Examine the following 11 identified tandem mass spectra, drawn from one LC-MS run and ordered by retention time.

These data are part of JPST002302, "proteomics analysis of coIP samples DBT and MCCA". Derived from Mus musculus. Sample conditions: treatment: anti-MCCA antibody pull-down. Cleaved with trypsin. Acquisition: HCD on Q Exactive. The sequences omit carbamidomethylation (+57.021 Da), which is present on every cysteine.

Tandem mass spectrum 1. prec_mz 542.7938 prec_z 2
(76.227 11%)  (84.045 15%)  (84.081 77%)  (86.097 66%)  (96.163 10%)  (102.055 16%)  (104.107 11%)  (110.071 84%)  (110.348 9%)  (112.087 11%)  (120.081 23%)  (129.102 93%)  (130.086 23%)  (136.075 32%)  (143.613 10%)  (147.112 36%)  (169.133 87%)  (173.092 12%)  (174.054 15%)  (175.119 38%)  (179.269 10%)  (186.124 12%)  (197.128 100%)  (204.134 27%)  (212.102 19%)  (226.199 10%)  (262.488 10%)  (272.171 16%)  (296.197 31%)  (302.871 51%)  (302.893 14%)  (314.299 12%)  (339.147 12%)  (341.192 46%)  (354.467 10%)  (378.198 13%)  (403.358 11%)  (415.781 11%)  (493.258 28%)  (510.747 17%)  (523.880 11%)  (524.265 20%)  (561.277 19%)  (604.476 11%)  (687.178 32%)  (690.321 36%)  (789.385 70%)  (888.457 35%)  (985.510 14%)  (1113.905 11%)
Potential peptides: {"VPVVEGYHGK": 0.99}
Theoretical neutral mass: 1083.5713 Da | Bond coverage: 8 of 9 | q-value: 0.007 | Protein match: Methylcrotonoyl-CoA carboxylase subunit alpha, mitochondrial (Mccc1, Q99MR8) | Measured neutral mass: 1083.573 Da | Order not shown by the fragments: G6-Y7
Labelled peaks:
- 147.112: y1
- 204.134: y2
- 341.192: y3
- 561.277: y5
- 690.321: y6
- 789.385: y7
- 888.457: y8
- 985.510: y9
- 493.258: y9++
- 197.128: b2
- 296.197: b3
- 129.102: y1-H2O
- 130.086: y1-NH3
- 186.124: y2-H2O
- 169.133: a2
- 84.045: immonium E-H2O
- 84.081: immonium K-NH3
- 102.055: immonium E
- 110.071: immonium H
- 136.075: immonium Y

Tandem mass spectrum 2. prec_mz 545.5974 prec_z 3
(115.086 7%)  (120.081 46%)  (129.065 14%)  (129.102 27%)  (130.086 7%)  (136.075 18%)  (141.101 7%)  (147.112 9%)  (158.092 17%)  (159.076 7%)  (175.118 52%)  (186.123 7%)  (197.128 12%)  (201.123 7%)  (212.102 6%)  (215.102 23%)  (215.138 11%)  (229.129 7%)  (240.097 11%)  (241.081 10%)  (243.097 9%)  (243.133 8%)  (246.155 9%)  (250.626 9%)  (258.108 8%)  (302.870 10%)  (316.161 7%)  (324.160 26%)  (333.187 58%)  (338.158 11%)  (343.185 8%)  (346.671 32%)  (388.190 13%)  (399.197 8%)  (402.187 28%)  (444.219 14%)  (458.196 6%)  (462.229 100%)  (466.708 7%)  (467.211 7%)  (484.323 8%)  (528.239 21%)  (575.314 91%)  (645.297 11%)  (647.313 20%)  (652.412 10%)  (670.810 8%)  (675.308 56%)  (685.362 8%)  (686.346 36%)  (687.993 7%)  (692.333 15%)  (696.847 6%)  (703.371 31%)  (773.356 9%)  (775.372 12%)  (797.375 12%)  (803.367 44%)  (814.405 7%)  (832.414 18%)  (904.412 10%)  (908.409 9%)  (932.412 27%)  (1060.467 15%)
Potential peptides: {"(+26)-SEREFQEQLESAR": 0.85}
Theoretical neutral mass: 1633.7696 Da | Bond coverage: 11 of 12 | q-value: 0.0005 | Protein match: Methylcrotonoyl-CoA carboxylase subunit alpha, mitochondrial (Mccc1, Q99MR8) | Measured neutral mass: 1633.770 Da | Order not shown by the fragments: S1-E2
Labelled peaks:
- 175.118: y1
- 246.155: y2
- 333.187: y3
- 462.229: y4
- 575.314: y5
- 703.371: y6
- 832.414: y7
- 696.847: y11++
- 243.097: b2
- 399.197: b3
- 528.239: b4
- 675.308: b5
- 338.158: b5++
- 803.367: b6
- 402.187: b6++
- 932.412: b7
- 466.708: b7++
- 1060.467: b8
- 158.092: y1-NH3
- 229.129: y2-NH3
- 316.161: y3-NH3
- 444.219: y4-H2O
- 685.362: y6-H2O
- 686.346: y6-NH3
- 343.185: y6-H2O++
- 814.405: y7-H2O
- 458.196: b7-NH3++
- 215.102: a2
- 647.313: a5
- 775.372: a6
- 904.412: a7
- 159.076: internal SA
- 215.138: internal LE-CO
- 240.097: internal QE-H2O
- 243.133: internal LE
- 258.108: internal QE
- 120.081: immonium F
- 467.211: b7++ 13C

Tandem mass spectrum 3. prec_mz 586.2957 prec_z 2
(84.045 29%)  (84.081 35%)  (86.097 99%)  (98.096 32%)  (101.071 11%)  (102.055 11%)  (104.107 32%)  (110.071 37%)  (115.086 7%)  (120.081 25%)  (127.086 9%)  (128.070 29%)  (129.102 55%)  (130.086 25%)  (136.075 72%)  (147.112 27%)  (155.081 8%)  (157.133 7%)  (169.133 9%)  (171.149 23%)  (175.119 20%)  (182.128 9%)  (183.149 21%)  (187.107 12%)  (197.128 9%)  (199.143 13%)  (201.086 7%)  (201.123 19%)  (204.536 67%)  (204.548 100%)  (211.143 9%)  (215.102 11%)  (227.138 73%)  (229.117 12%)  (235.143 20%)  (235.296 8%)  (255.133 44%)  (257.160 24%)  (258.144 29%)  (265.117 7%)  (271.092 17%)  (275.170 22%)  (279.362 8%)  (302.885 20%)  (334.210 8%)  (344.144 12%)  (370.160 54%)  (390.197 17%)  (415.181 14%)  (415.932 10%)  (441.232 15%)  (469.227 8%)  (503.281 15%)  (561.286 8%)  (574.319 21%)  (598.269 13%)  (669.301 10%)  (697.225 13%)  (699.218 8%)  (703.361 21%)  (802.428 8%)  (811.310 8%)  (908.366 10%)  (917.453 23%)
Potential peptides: {"(+26)-VEDVEALDQK": 0.90}
Theoretical neutral mass: 1170.5768 Da | Bond coverage: 8 of 9 | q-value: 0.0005 | Protein match: Glycogen phosphorylase, brain form (Pygb, Q8CI94) | Measured neutral mass: 1170.577 Da | Order not shown by the fragments: V1-E2
Labelled peaks:
- 147.112: y1
- 275.170: y2
- 390.197: y3
- 503.281: y4
- 574.319: y5
- 703.361: y6
- 802.428: y7
- 917.453: y8
- 255.133: b2
- 370.160: b3
- 469.227: b4
- 598.269: b5
- 669.301: b6
- 129.102: y1-H2O
- 130.086: y1-NH3
- 257.160: y2-H2O
- 258.144: y2-NH3
- 98.096: a1
- 227.138: a2
- 441.232: a4
- 344.144: internal EDV
- 415.181: internal DVEA
- 84.045: immonium E-H2O
- 84.081: immonium K-NH3
- 86.097: immonium L/I
- 101.071: immonium Q
- 102.055: immonium E

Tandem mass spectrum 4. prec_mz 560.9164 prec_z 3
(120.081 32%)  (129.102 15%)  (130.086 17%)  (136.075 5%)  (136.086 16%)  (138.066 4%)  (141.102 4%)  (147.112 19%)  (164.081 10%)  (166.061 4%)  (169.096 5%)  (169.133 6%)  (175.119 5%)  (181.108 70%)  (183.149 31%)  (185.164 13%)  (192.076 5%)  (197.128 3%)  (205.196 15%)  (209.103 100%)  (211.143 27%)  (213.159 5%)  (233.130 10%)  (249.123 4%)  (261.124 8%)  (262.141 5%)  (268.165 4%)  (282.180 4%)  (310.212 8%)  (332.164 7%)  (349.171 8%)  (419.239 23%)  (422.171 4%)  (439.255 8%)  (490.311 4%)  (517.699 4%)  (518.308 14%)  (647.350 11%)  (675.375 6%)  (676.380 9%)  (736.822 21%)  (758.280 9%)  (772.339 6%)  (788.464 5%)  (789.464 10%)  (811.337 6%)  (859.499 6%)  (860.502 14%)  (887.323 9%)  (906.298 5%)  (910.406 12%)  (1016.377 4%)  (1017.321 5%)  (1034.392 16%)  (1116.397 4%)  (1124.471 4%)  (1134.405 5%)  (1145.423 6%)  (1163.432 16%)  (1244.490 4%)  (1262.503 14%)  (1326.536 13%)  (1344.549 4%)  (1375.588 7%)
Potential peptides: {"HAPLVEFEEEESDK, carrying a sodium ion in place of a proton (+21.982 Da) at an undetermined site": 0.90}
Protein match: Methylcrotonoyl-CoA carboxylase subunit alpha, mitochondrial (Mccc1, Q99MR8) | Measured neutral mass: 1679.727 Da
Labelled peaks:
- 147.112: y1
- 262.141: y2
- 349.171: y3
- 758.280: y6
- 887.323: y7
- 1034.392: y8
- 517.699: y8++
- 1163.432: y9
- 1262.503: y10
- 1375.588: y11
- 736.822: y12++
- 772.339: y13++
- 209.103: b2
- 419.239: b4
- 518.308: b5
- 647.350: b6
- 129.102: y1-H2O
- 130.086: y1-NH3
- 1016.377: y8-H2O
- 1145.423: y9-H2O
- 1244.490: y10-H2O
- 181.108: a2
- 490.311: a5
- 141.102: internal AP-CO
- 169.096: internal AP
- 183.149: internal PL-CO
- 185.164: internal LV-CO
- 211.143: internal PL
- 213.159: internal LV
- 282.180: internal APL
- 310.212: internal PLV
- 439.255: internal PLVE
- 120.081: immonium F

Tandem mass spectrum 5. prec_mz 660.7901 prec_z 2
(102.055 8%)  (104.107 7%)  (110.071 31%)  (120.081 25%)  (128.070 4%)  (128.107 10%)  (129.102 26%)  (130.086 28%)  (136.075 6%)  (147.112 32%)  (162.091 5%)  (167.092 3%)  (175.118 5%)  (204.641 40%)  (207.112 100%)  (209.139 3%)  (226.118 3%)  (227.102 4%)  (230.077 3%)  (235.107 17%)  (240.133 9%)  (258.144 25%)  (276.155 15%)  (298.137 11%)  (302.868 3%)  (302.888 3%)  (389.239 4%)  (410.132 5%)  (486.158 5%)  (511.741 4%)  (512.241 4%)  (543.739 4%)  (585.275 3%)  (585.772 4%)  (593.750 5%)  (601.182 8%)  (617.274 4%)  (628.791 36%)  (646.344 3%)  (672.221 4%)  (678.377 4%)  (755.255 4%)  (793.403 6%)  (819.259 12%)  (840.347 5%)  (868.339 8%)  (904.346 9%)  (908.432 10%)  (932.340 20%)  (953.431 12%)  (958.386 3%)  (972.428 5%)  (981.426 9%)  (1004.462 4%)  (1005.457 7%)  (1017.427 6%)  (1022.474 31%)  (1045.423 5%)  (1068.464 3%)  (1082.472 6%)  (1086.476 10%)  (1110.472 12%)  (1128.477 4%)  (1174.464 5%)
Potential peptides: {"SFNDDAM(ox)LIEK, carrying a sodium ion in place of a proton (+21.982 Da) at an undetermined site": 0.90}
Protein match: Methylcrotonoyl-CoA carboxylase subunit alpha, mitochondrial (Mccc1, Q99MR8) | Measured neutral mass: 1319.566 Da
Labelled peaks:
- 147.112: y1
- 276.155: y2
- 389.239: y3
- 972.428: y8
- 1086.476: y9
- 543.739: y9++
- 617.274: y10++
- 235.107: b2
- 486.158: b4
- 601.182: b5
- 672.221: b6
- 819.259: b7
- 932.340: b8
- 1045.423: b9
- 1174.464: b10
- 129.102: y1-H2O
- 130.086: y1-NH3
- 258.144: y2-H2O
- 908.432: y8-CH4SO
- 1022.474: y9-CH4SO
- 1068.464: y9-H2O
- 511.741: y9-CH4SO++
- 585.275: y10-CH4SO++
- 755.255: b7-CH4SO
- 868.339: b8-CH4SO
- 981.426: b9-CH4SO
- 1110.472: b10-CH4SO
- 207.112: a2
- 904.346: a8
- 1017.427: a9
- 628.791: p-CH4SO++
- 102.055: immonium E
- 120.081: immonium F
- 512.241: y9-CH4SO++ 13C
- 585.772: y10-CH4SO++ 13C

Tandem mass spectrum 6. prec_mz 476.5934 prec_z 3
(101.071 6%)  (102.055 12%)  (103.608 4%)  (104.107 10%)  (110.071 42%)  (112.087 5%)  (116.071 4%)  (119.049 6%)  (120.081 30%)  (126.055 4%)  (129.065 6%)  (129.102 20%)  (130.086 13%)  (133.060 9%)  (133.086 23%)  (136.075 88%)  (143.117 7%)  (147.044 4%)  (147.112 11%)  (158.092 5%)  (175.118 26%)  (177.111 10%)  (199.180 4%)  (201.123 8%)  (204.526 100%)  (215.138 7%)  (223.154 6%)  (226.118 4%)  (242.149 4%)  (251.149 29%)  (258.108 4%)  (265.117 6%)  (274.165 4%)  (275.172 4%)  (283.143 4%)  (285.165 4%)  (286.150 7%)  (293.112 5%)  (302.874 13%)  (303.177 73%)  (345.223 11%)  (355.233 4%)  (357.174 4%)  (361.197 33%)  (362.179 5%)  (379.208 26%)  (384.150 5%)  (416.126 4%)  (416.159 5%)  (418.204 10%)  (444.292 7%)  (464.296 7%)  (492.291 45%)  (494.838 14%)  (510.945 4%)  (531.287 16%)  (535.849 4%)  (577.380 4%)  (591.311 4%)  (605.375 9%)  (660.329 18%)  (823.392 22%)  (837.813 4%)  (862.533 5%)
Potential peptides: {"HLQIIYEIN(deam)QR": 0.99}
Theoretical neutral mass: 1426.7569 Da | Bond coverage: 9 of 10 | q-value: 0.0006 | Measured neutral mass: 1426.758 Da | Order not shown by the fragments: H1-L2
Labelled peaks:
- 175.118: y1
- 303.177: y2
- 418.204: y3
- 531.287: y4
- 660.329: y5
- 823.392: y6
- 251.149: b2
- 379.208: b3
- 492.291: b4
- 605.375: b5
- 158.092: y1-NH3
- 285.165: y2-H2O
- 286.150: y2-NH3
- 361.197: b3-H2O
- 362.179: b3-NH3
- 223.154: a2
- 464.296: a4
- 577.380: a5
- 242.149: internal LQ
- 265.117: internal YE-CO
- 293.112: internal YE
- 355.233: internal LQI
- 357.174: internal IN(deam)Q
- 101.071: immonium Q
- 102.055: immonium E
- 110.071: immonium H
- 112.087: immonium R-NH3
- 136.075: immonium Y

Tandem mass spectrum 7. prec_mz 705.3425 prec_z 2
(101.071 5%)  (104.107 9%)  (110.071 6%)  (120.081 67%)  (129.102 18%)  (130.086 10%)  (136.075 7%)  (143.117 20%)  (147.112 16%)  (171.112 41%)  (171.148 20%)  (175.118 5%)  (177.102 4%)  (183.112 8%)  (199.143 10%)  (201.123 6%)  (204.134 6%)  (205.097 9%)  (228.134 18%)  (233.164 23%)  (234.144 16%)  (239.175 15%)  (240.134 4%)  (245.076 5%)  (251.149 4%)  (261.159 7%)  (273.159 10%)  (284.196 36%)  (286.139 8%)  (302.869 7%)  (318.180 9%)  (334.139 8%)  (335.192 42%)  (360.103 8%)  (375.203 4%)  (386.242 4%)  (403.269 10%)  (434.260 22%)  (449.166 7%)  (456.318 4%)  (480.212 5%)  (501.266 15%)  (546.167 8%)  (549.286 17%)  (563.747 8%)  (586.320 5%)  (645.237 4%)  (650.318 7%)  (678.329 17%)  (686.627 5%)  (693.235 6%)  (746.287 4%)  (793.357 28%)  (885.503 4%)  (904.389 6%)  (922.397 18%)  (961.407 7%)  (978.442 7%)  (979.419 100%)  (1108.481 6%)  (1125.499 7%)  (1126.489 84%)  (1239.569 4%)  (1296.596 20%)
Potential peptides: {"IGIFGQ(deam)DEDVTSK": 0.99}
Theoretical neutral mass: 1408.6722 Da | Bond coverage: 12 of 12 | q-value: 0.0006 | Protein match: Sarcoplasmic/endoplasmic reticulum calcium ATPase 2 (Atp2a2, O55143) | Measured neutral mass: 1408.670 Da | Order not shown by the fragments: none
Labelled peaks:
- 147.112: y1
- 234.144: y2
- 335.192: y3
- 434.260: y4
- 549.286: y5
- 678.329: y6
- 793.357: y7
- 922.397: y8
- 979.419: y9
- 1126.489: y10
- 563.747: y10++
- 1239.569: y11
- 1296.596: y12
- 171.112: b2
- 284.196: b3
- 129.102: y1-H2O
- 130.086: y1-NH3
- 904.389: y8-H2O
- 961.407: y9-H2O
- 1108.481: y10-H2O
- 143.117: a2
- 177.102: internal FG-CO
- 183.112: internal VT-H2O
- 201.123: internal VT
- 205.097: internal FG
- 233.164: internal IF-CO
- 245.076: internal Q(deam)D
- 261.159: internal IF
- 318.180: internal GIF
- 334.139: internal FGQ(deam)
- 360.103: internal DED
- 375.203: internal GIFG
- 449.166: internal FGQ(deam)D
- 120.081: immonium F

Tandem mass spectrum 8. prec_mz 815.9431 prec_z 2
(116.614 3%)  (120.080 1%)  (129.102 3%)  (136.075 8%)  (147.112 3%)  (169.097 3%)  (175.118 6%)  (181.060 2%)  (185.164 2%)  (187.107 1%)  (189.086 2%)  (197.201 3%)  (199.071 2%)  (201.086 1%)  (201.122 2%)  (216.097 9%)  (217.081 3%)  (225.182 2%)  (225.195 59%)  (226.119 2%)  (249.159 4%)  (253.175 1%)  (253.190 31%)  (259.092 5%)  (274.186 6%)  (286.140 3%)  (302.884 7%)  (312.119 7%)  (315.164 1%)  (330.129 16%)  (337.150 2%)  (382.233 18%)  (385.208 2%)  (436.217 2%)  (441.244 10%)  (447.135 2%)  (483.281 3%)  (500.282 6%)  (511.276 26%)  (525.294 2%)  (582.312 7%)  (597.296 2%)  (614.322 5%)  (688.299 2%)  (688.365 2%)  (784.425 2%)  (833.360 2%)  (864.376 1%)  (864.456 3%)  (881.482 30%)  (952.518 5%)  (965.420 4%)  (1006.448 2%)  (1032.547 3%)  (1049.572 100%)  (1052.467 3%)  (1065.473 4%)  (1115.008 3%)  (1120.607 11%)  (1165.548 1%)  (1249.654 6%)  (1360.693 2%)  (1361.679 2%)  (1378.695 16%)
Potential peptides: {"(+26)-IIEEAPAPGINPEVR": 0.85}
Theoretical neutral mass: 1629.8726 Da | Bond coverage: 11 of 14 | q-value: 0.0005 | Protein match: Methylcrotonoyl-CoA carboxylase subunit alpha, mitochondrial (Mccc1, Q99MR8) | Measured neutral mass: 1629.872 Da | Order not shown by the fragments: I1-I2, G9-I10, P12-E13
Labelled peaks:
- 175.118: y1
- 274.186: y2
- 500.282: y4
- 614.322: y5
- 784.425: y7
- 881.482: y8
- 441.244: y8++
- 952.518: y9
- 1049.572: y10
- 525.294: y10++
- 1120.607: y11
- 1249.654: y12
- 1378.695: y13
- 253.190: b2
- 382.233: b3
- 511.276: b4
- 582.312: b5
- 597.296: y5-NH3
- 864.456: y8-NH3
- 1032.547: y10-NH3
- 1360.693: y13-H2O
- 225.195: a2
- 483.281: a4
- 169.097: internal AP
- 201.086: internal EA
- 226.119: internal APG
- 259.092: internal EE
- 312.119: internal EEA-H2O
- 330.129: internal EEA

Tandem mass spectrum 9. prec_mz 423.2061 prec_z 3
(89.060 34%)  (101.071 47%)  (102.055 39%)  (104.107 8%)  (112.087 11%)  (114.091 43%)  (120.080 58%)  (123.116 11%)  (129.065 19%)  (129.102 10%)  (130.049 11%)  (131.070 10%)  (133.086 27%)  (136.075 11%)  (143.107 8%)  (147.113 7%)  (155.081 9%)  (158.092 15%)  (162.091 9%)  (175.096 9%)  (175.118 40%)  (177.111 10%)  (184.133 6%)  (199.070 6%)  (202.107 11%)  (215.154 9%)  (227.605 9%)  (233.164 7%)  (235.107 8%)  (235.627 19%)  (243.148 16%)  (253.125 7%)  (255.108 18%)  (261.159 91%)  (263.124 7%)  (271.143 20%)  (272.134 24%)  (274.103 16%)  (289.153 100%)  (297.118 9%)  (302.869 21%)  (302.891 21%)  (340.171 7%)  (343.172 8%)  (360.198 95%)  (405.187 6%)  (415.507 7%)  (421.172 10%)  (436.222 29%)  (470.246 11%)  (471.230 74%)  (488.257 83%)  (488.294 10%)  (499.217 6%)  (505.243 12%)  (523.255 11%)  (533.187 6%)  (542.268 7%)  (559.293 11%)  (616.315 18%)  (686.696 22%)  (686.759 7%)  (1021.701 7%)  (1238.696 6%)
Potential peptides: {"(ac)-VFFSEGAQANR": 0.85}
Theoretical neutral mass: 1266.5993 Da | Bond coverage: 8 of 10 | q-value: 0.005 | Protein match: Methylcrotonoyl-CoA carboxylase subunit alpha, mitochondrial (Mccc1, Q99MR8) | Measured neutral mass: 1266.596 Da | Order not shown by the fragments: V1-F2, A9-N10
Labelled peaks:
- 175.118: y1
- 360.198: y3
- 488.257: y4
- 559.293: y5
- 616.315: y6
- 289.153: b2
- 436.222: b3
- 523.255: b4
- 158.092: y1-NH3
- 272.134: y2-NH3
- 343.172: y3-NH3
- 470.246: y4-H2O
- 471.230: y4-NH3
- 542.268: y5-NH3
- 271.143: b2-H2O
- 505.243: b4-H2O
- 114.091: a1
- 261.159: a2
- 129.065: internal GA
- 235.107: internal FS
- 274.103: internal SEG
- 421.172: internal FSEG
- 101.071: immonium Q
- 102.055: immonium E
- 112.087: immonium R-NH3
- 120.080: immonium F

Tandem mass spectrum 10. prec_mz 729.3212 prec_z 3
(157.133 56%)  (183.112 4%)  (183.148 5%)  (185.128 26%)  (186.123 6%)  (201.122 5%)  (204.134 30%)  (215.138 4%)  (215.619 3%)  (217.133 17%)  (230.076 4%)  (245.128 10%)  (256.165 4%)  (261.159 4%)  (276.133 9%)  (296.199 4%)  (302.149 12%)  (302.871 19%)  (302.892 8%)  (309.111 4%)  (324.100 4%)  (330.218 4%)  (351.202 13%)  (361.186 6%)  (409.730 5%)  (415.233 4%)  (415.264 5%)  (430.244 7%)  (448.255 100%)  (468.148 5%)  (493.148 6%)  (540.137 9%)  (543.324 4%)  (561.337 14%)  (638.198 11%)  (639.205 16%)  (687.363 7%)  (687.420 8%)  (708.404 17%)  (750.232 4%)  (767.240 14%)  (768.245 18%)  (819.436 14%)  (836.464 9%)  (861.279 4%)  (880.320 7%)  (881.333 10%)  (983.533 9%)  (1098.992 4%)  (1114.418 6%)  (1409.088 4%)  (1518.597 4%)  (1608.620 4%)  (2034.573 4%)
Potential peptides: {"ALADDVELYCFQFLPFGK + an iron(III) ion in place of three protons (+52.911 Da) (site open)": 0.90}
Protein match: Carnitine O-palmitoyltransferase 1, muscle isoform (Cpt1b, Q924X2) | Measured neutral mass: 2184.942 Da
Labelled peaks:
- 204.134: y2
- 351.202: y3
- 448.255: y4
- 561.337: y5
- 708.404: y6
- 836.464: y7
- 983.533: y8
- 185.128: b2
- 256.165: b3
- 638.198: b6
- 767.240: b7
- 880.320: b8
- 186.123: y2-H2O
- 430.244: y4-H2O
- 819.436: y7-NH3
- 157.133: a2
- 217.133: internal PF-CO
- 245.128: internal PF
- 261.159: internal FL
- 276.133: internal FQ
- 302.149: internal PFG
- 324.100: internal YC
- 415.233: internal LPFG

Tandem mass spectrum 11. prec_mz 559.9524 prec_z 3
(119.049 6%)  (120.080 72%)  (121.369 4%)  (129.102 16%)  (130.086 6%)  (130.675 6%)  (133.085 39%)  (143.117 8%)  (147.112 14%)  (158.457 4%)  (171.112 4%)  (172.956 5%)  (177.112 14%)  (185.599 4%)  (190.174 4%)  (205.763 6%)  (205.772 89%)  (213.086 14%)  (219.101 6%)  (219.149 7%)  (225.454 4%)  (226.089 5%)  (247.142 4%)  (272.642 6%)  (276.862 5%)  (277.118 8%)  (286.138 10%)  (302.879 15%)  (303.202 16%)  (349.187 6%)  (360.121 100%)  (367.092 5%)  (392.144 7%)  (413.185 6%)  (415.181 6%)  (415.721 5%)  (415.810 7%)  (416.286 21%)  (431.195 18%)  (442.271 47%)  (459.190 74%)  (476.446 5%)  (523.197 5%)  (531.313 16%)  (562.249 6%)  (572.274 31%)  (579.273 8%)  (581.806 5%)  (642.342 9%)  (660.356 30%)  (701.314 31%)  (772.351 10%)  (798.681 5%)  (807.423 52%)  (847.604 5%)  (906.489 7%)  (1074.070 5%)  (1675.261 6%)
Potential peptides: {"(+26)-ADM(ox)VIEAVFEDLGVK": 0.90}
Theoretical neutral mass: 1676.8331 Da | Bond coverage: 12 of 14 | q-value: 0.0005 | Protein match: Trifunctional enzyme subunit alpha, mitochondrial (Hadha, Q8BMS1) | Measured neutral mass: 1676.835 Da | Order not shown by the fragments: A1-D2, G13-V14
Labelled peaks:
- 147.112: y1
- 303.202: y3
- 416.286: y4
- 531.313: y5
- 660.356: y6
- 807.423: y7
- 906.489: y8
- 213.086: b2
- 360.121: b3
- 459.190: b4
- 572.274: b5
- 701.314: b6
- 772.351: b7
- 129.102: y1-H2O
- 130.086: y1-NH3
- 642.342: y6-H2O
- 431.195: a4
- 143.117: internal AV-CO
- 171.112: internal AV
- 219.149: internal VF-CO
- 247.142: internal VF
- 277.118: internal FE
- 286.138: internal DLG
- 392.144: internal FED
- 415.181: internal EDLG
- 120.080: immonium F